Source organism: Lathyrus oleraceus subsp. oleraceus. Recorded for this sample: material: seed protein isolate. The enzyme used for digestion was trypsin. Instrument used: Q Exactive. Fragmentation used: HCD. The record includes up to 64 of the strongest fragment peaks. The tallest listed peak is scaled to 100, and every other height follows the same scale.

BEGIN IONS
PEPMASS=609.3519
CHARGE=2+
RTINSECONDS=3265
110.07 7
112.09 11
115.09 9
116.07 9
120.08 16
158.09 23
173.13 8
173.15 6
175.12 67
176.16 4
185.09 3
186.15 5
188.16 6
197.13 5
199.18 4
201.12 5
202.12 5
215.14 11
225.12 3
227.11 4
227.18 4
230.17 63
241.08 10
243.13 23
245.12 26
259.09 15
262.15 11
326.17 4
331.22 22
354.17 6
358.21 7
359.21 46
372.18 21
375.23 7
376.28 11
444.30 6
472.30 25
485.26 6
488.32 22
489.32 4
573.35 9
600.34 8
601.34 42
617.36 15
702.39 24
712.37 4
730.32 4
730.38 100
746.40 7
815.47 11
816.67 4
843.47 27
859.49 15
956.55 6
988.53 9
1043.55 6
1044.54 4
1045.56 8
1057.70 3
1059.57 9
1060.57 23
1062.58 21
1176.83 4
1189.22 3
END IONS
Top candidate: (tmt)-ELEEILSR
Estimated confidence: 99%
Mods: a TMT 6/10/11-plex tag on the N-terminus
Elemental formula: C50[13C]4H93N12[15N]O18
Error: +2.2 ppm
Explained intensity: 79%
Cleavages seen: 7 of 7
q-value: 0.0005
Protein match: DEK-C domain-containing protein (KIW84_053876, A0A9D4WU77)
Species: Pisum sativum
Precursor neutral mass: 1216.689 Da
Order taken from the database: none
Explained peaks:
m/z 112.09: immonium R-NH3
m/z 158.09: y1-NH3
m/z 173.13: internal LS-CO
m/z 175.12: y1
m/z 199.18: internal IL-CO
m/z 201.12: internal LS
m/z 215.14: internal LE-CO
m/z 225.12: internal LE-H2O
m/z 227.18: internal IL
m/z 230.17: whole tag
m/z 241.08: internal EE-H2O
m/z 243.13: internal LE
m/z 245.12: y2-NH3
m/z 259.09: internal EE
m/z 262.15: y2
m/z 331.22: a1
m/z 354.17: internal LEE-H2O
m/z 358.21: y3-NH3
m/z 359.21: b1
m/z 372.18: internal LEE
m/z 375.23: y3
m/z 444.30: a2
m/z 472.30: b2
m/z 485.26: internal LEEI
m/z 488.32: y4
m/z 573.35: a3
m/z 600.34: p-H2O(2+)
m/z 601.34: b3
m/z 617.36: y5
m/z 702.39: a4
m/z 712.37: b4-H2O
m/z 730.38: b4
m/z 746.40: y6
m/z 815.47: a5
m/z 843.47: b5
m/z 859.49: y7
m/z 956.55: b6